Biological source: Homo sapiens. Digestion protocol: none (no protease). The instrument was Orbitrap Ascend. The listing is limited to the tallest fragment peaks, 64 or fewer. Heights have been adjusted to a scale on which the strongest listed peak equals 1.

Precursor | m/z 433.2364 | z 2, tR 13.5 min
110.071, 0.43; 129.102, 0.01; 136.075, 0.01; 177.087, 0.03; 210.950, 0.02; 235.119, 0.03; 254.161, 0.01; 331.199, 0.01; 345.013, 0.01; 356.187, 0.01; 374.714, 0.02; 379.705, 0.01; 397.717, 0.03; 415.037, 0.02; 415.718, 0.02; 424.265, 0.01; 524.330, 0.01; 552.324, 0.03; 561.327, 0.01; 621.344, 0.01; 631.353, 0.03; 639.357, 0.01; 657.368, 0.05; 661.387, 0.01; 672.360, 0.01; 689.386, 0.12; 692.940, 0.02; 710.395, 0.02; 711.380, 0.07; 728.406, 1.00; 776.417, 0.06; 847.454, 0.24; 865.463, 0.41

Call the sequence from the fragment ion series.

Precursor at m/z 433.2364 and 2+, hence neutral mass 864.458 Da.

We read the y series from the C-terminus, starting from water plus a proton (19.018):
y2 177.087: +158.069 = possibly A + S, or G + T
y(n) 631.353: +454.266 = an unread stretch
y(n) 728.406: +97.053 = P
Intact peptide (MH+) less the final y ion: 137.06 = H

The b series is read from the N-terminus and starts from a proton (1.007):
b2 235.119: +234.112 = possibly A + Y, or F + S, or H + P
b(n) 561.327: +326.208 = an unread stretch
b(n) 689.386: +128.059 = Q
b(n) 776.417: +87.031 = S
Subtract the last b ion from the whole peptide (MH+, less water): 71.04 = A

Result: HP<326.208>QSA, incomplete where a mass is shown.

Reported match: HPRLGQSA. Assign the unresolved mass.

Gap 326.208 -> RLG (326.207)
Peptide mass: 864.457 Da (calculated).

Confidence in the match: 99%
Ion assignments: imm. H (110.071), y2 (177.087), b2 (235.119), int. PR (254.161), b7-H2O(2+) (379.705), int. PRLG (424.265), int. PRLGQ (552.324), b5 (561.327), y6 (631.353), int. PRLGQS (639.357), a6 (661.387), b6-NH3 (672.360), b6 (689.386), y7-H2O (710.395), y7-NH3 (711.380), y7 (728.406), b7 (776.417), p (865.463)